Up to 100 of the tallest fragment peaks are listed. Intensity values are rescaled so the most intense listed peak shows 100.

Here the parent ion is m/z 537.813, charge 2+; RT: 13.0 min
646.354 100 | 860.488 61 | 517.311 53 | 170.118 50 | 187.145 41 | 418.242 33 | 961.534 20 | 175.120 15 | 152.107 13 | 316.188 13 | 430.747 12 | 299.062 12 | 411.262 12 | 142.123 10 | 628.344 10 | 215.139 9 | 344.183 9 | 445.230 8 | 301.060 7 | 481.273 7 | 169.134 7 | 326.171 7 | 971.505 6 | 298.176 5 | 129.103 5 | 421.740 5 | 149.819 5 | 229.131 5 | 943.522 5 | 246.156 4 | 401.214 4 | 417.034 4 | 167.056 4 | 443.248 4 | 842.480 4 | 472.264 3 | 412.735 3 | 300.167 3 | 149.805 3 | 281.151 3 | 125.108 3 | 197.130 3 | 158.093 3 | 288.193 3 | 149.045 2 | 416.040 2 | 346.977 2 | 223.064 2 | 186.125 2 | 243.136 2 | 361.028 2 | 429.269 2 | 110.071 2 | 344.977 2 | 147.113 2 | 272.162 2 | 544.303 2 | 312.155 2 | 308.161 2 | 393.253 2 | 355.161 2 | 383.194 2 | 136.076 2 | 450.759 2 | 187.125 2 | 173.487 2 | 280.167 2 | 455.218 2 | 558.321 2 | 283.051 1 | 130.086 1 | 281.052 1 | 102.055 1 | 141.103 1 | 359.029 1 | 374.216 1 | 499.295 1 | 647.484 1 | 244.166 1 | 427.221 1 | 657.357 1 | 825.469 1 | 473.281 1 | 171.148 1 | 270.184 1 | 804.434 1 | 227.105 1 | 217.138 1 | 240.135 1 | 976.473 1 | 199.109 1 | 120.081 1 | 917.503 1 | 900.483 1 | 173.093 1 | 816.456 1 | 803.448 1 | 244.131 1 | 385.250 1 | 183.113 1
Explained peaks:
- 175.12: y1
- 246.16: y2
- 418.24: y4
- 517.31: y5
- 646.35: y6
- 860.49: y7
- 430.75: y7²⁺
- 961.53: y8
- 481.27: y8²⁺
- 215.14: b2
- 429.27: b3
- 558.32: b4
- 450.76: b8²⁺
- 158.09: y1-NH3
- 229.13: y2-NH3
- 300.17: y3-NH3
- 401.21: y4-NH3
- 499.30: y5-H2O
- 628.34: y6-H2O
- 842.48: y7-H2O
- 421.74: y7-H2O²⁺
- 943.52: y8-H2O
- 472.26: y8-H2O²⁺
- 197.13: b2-H2O
- 411.26: b3-H2O
- 187.15: a2
- 173.09: TA internal
- 244.13: TAA internal
- 272.16: VTA internal
- 288.19: TK[hydroxyisobutyryl]-CO internal
- 298.18: TK[hydroxyisobutyryl]-H2O internal
- 316.19: TK[hydroxyisobutyryl] internal
- 326.17: K[hydroxyisobutyryl]E-H2O internal
- 344.18: K[hydroxyisobutyryl]E internal
- 427.22: TK[hydroxyisobutyryl]E-H2O internal
- 443.25: K[hydroxyisobutyryl]EV internal
- 445.23: TK[hydroxyisobutyryl]E internal
- 544.30: TK[hydroxyisobutyryl]EV internal
- 102.06: imm(E)
Proposed peptide: LTK[hydroxyisobutyryl]EVTAAR
Estimated confidence: 90%
Modified residues: hydroxyisobutyrylation on K3
Formula: C46H83N13O16
Monoisotopic mass: 1073.6081 Da
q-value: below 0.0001
Source protein: Pre-mRNA-processing factor 19 (Prpf19, Q99KP6)
Observed mass: 1073.611 Da

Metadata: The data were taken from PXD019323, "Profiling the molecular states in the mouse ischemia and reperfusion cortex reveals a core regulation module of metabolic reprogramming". The analysed material came from Mus musculus. Proteins were proteolysed with trypsin. Data were collected with HCD fragmentation on Q Exactive Plus.